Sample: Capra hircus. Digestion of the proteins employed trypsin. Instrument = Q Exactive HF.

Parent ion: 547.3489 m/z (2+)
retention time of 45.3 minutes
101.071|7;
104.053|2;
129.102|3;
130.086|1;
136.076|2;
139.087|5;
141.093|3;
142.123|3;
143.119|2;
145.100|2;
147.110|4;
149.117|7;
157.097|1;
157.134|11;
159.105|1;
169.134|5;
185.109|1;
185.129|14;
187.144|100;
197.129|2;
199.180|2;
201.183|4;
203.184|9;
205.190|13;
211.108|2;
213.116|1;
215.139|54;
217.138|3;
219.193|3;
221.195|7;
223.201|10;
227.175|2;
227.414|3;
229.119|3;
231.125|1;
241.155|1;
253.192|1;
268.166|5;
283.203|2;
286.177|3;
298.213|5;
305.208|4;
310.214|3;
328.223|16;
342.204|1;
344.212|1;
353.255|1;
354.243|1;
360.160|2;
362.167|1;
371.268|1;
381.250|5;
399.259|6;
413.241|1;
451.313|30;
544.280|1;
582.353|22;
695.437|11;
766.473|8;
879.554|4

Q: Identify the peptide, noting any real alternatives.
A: TILALMK(itraq8) - strong, 95%

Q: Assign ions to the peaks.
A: 104.05: M immonium | 157.13: internal LA-CO | 185.13: internal LA | 187.14: a2 | 197.13: b2-H2O | 199.18: internal IL-CO | 215.14: b2 | 227.18: internal IL | 298.21: internal ILA | 305.21: cleaved tag | 310.21: b3-H2O | 328.22: b3 | 381.25: b4-H2O | 399.26: b4 | 451.31: y1 | 582.35: y2 | 695.44: y3 | 766.47: y4 | 879.55: y5

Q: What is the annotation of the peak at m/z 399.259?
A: The identity of the m/z 399.259 peak is b4: the first 4 residues (TILA), charge 1+.

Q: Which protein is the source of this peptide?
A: Annexin (A0A8C2R9A3), residues 271 to 277; it is shared, with other genes numbering 4.

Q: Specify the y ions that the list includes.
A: y1, y2, y3, y4 and y5.

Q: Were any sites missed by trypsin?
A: No site was missed.